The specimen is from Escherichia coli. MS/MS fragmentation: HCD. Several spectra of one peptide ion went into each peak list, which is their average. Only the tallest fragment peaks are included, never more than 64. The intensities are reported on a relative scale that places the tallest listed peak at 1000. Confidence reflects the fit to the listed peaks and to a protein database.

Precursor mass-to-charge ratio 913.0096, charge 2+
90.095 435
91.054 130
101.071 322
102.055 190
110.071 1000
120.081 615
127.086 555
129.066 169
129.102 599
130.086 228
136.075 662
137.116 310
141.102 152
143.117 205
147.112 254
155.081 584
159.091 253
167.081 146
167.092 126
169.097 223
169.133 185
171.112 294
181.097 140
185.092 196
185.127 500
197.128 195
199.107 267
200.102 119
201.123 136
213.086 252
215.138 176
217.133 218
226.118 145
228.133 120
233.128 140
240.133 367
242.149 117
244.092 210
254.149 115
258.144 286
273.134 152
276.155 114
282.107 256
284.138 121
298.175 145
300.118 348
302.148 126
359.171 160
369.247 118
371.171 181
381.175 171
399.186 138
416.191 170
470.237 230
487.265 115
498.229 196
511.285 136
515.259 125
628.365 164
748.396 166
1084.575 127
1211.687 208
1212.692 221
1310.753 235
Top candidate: GPFNVVWQRLPAALEK
Certainty: near certain, 99%
Modifications: none
Formula: C86H133N23O21
Monoisotopic mass: 1824.0046 Da
Backbone bonds with an ion: 9 of 15
Source protein: Outer membrane protein assembly factor BamC (bamC, P0A903)
Residues whose order the peaks leave open: G1-P2, W7-R9, P11-L14
Explained peaks:
90.095 435 "unknown"
91.054 130 "unknown"
101.071 322 "Imm-Q"
102.055 190 "Imm-E"
110.071 1000 "unknown"
120.081 615 "Imm-F"
127.086 555 "a(2)"
129.066 169 "unknown"
129.102 599 "y(1)-H2O"
130.086 228 "y(1)-NH3"
136.075 662 "unknown"
137.116 310 "unknown"
141.102 152 "unknown"
143.117 205 "unknown"
147.112 254 "y(1)"
155.081 584 "b(2)"
159.091 253 "Imm-W"
167.081 146 "unknown"
167.092 126 "unknown"
169.097 223 "unknown"
169.133 185 "unknown"
171.112 294 "unknown"
181.097 140 "unknown"
185.092 196 "unknown"
185.127 500 "unknown"
197.128 195 "unknown"
199.107 267 "unknown"
200.102 119 "unknown"
201.123 136 "unknown"
213.086 252 "unknown"
215.138 176 "unknown"
217.133 218 "unknown"
226.118 145 "unknown"
228.133 120 "unknown"
233.128 140 "unknown"
240.133 367 "int PAA"
242.149 117 "unknown"
244.092 210 "unknown"
254.149 115 "unknown"
258.144 286 "y(2)-H2O"
273.134 152 "unknown"
276.155 114 "y(2)"
282.107 256 "unknown"
284.138 121 "b(3)-H2O"
298.175 145 "unknown"
300.118 348 "unknown"
302.148 126 "b(3)"
359.171 160 "int PFN"
369.247 118 "unknown"
371.171 181 "unknown"
381.175 171 "unknown"
399.186 138 "unknown"
416.191 170 "b(4)"
470.237 230 "unknown"
487.265 115 "a(5)"
498.229 196 "b(5)-NH3"
511.285 136 "unknown"
515.259 125 "b(5)"
628.365 164 "y(6)"
748.396 166 "unknown"
1084.575 127 "b(9)"
1211.687 208 "y(10)"
1212.692 221 "y(10) iso1"
1310.753 235 "y(11)"